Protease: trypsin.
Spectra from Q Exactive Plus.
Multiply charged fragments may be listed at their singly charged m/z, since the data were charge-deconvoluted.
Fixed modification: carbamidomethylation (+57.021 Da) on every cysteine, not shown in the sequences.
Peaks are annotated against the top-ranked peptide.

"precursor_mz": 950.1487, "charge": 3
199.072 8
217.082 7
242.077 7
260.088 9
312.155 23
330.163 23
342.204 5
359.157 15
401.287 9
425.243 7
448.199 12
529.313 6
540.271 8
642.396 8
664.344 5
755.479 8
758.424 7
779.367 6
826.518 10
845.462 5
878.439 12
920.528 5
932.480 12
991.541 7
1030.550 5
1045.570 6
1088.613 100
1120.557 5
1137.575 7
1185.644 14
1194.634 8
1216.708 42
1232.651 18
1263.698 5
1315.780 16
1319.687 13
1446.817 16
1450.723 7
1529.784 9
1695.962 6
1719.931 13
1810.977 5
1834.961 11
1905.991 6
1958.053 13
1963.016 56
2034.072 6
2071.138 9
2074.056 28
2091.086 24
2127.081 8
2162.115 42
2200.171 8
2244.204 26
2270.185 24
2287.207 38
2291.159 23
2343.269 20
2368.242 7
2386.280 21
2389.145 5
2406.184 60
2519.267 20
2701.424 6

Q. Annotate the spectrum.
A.
- y3, 401.287
- y8, 920.528
- y10, 1088.613
- y11, 1216.708
- y12, 1315.780
- y13, 1446.817
- y15, 1719.931
- y16, 1834.961
- y17, 1905.991
- y18, 1963.016
- y19, 2091.086
- y20, 2162.115
- y21, 2291.159
- y22, 2406.184
- y23, 2519.267
- b2, 217.082
- b3, 330.163
- y19-NH3, 2074.056
- y21-NH3(2+), 1137.575
- y22-NH3, 2389.145
- b2-H2O, 199.072
- b3-H2O, 312.155
- b4-H2O, 425.243
- b5-H2O, 540.271
- internal LLD, 342.204

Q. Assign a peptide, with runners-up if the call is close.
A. ESLLDEAQGADCLMVKPAGAYLDILR
Assignment confidence: 99%

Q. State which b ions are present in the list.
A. b2 and b3.

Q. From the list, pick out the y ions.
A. y3, y8, y10, y11, y12, y13, y15, y16, y17, y18, y19, y20, y21, y22 and y23.